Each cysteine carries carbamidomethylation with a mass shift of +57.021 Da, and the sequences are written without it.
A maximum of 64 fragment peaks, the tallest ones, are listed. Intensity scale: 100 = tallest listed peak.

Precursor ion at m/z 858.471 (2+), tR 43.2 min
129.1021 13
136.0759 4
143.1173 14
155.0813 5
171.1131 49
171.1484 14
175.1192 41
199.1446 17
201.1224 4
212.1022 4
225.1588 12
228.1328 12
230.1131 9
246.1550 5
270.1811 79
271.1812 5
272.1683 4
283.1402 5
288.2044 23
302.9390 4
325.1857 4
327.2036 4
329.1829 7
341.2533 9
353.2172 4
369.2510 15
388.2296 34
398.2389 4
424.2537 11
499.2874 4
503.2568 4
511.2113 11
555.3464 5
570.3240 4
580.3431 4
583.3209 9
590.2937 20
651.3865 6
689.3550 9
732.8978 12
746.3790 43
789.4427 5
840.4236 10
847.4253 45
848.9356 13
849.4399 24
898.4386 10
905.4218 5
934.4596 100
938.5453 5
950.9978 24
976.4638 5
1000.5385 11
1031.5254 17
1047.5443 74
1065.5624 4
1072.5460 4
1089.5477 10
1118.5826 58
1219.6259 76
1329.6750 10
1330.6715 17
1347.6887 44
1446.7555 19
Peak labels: [(143.1173, "a2"), (171.1131, "b2"), (171.1484, "VV-CO internal"), (175.1192, "y1"), (199.1446, "VV internal"), (201.1224, "LS internal"), (212.1022, "QT-H2O internal"), (228.1328, "VQ internal"), (230.1131, "QT internal"), (246.1550, "y2"), (270.1811, "b3"), (327.2036, "VVQ internal"), (329.1829, "VQT internal"), (341.2533, "a4"), (369.2510, "b4"), (388.2296, "y4"), (503.2568, "y5"), (580.3431, "b6-H2O"), (590.2937, "y6"), (651.3865, "b7-H2O"), (689.3550, "y7"), (746.3790, "y8"), (847.4253, "y9"), (934.4596, "y10"), (1047.5443, "y11"), (1118.5826, "y12"), (1219.6259, "y13"), (1329.6750, "y14-H2O"), (1330.6715, "y14-NH3"), (1347.6887, "y14"), (1446.7555, "y15")]
Putative peptide: AVVVQTALSTGVSDAAAR
ID confidence: 0.99
Formula: C72H126N22O26; Cleavages seen: 15 of 17; Taxon: Frankia alni; Precursor neutral mass: 1714.927 Da; Residues whose order the peaks leave open: A1-V2

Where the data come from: Derived from Frankia alni ACN14a. Sample conditions: strain: ACN14a. Protein cleavage by trypsin. Note that the instrument was Q Exactive.